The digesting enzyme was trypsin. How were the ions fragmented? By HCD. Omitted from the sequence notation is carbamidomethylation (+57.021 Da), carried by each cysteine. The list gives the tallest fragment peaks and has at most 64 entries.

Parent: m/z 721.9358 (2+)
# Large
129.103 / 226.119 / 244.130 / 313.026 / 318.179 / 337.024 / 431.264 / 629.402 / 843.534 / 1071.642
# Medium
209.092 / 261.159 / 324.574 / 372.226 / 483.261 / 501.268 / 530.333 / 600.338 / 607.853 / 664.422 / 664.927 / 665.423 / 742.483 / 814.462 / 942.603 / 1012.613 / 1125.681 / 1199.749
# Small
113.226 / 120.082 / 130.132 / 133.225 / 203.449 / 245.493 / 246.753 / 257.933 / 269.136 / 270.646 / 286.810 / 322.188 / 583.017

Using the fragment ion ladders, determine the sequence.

The 2+ precursor at m/z 721.9358 corresponds to a neutral mass of 1441.857 Da.

From the C-terminus, the y series, with water plus one proton (19.018) as its origin:
y2 261.159: +242.141 = a gap that could be E + L/I, or K + N
y3 318.179: +57.020 = G
y4 431.264: +113.085 = L/I
y5 530.333: +99.069 = V
y6 629.402: +99.069 = V
y7 742.483: +113.081 = L/I
y8 843.534: +101.051 = T
y9 942.603: +99.069 = V
y10 1071.642: +129.039 = E
y11 1199.749: +128.107 = K
Last y ion to whole peptide (MH+): 243.12 = a gap that could be D + K, or G + W, or R + S

Start at 1.007 (a proton) and follow the b series from the N-terminus:
b2 244.130: +243.123 = a gap that could be D + K, or R + S
b3 372.226: +128.096 = K
b4 501.268: +129.042 = E
b5 600.338: +99.070 = V
b 1012.613: +412.275 = an unassigned stretch

These singly charged ions give only part of the sequence: [243.123 Da]KEVTLVVLG[242.141 Da]. Any L could be I.

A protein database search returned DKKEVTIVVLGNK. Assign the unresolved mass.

Gap 243.123 -> DK (243.122)
Gap 242.141 -> NK (242.138)
Its calculated mass is 1441.850 Da, and the precursor gives 1441.857.

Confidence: high, 99%
Marked peaks:
| m/z | ion |
|---|---|
| 129.103 | y1-H2O+ |
| 226.119 | b2-H2O+ |
| 244.130 | b2+ |
| 261.159 | y2+ |
| 318.179 | y3+ |
| 372.226 | b3+ |
| 431.264 | y4+ |
| 483.261 | b4-H2O+ |
| 501.268 | b4+ |
| 530.333 | y5+ |
| 600.338 | b5+ |
| 629.402 | y6+ |
| 664.422 | y12++ |
| 664.927 | y12++ isotope |
| 665.423 | y12++ 2nd isotope |
| 742.483 | y7+ |
| 843.534 | y8+ |
| 942.603 | y9+ |
| 1012.613 | b9+ |
| 1071.642 | y10+ |
| 1199.749 | y11+ |